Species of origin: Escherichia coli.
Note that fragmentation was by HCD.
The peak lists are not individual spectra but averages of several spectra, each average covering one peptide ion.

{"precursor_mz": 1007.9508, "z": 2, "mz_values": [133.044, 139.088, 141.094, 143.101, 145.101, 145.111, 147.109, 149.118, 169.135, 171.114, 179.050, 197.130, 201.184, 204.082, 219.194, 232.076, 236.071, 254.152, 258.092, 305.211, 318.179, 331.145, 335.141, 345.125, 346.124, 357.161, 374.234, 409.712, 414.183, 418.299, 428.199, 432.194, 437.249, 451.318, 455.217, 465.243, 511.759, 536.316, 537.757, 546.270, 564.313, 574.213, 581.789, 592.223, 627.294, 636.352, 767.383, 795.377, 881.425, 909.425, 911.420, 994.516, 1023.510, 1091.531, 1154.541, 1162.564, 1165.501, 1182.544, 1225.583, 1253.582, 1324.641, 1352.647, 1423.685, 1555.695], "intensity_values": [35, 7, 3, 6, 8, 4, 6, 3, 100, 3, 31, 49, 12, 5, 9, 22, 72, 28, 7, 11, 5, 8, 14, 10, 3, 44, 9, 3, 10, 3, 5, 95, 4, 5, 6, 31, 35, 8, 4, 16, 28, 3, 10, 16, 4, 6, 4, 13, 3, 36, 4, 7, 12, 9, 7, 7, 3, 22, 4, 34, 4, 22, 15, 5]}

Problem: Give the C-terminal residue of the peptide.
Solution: Cysteine, i.e. C.

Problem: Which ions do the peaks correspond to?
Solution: 179.050 y1, 236.071 y2, 335.141 y3, 432.194 y4, 592.223 y5, 465.243 b1, 564.313 b2, 795.377 b4, 909.425 b5, 1182.544 b7, 1253.582 b8, 1352.647 b9, 1423.685 b10, 414.183 y4-H2O, 1165.501 b7-NH3, 437.249 a1, 536.316 a2, 767.383 a4, 881.425 a5, 1154.541 a7, 1225.583 a8, 1324.641 a9, 169.135 internal PV-CO, 171.114 internal VA, 197.130 internal PV, 204.082 internal AC[Carbamidomethyl]-CO, 232.076 internal AC[Carbamidomethyl], 254.152 internal PVG, 258.092 internal C[Carbamidomethyl]P, 331.145 internal VAC[Carbamidomethyl], 346.124 internal AC[Carbamidomethyl]N, 357.161 internal C[Carbamidomethyl]PV, 428.199 internal VAC[Carbamidomethyl]P, 133.044 immonium C(cam), 305.211 whole tag

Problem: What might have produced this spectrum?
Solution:
#1 [iTRAQ8plex]-C[Carbamidomethyl]VAC[Carbamidomethyl]NLC[Carbamidomethyl]AVAC[Carbamidomethyl]PVGC[Carbamidomethyl] | 99%

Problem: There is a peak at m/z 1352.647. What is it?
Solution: The ion b9 accounts for m/z 1352.647: the first 9 residues (CVACNLCAV), charge 1+.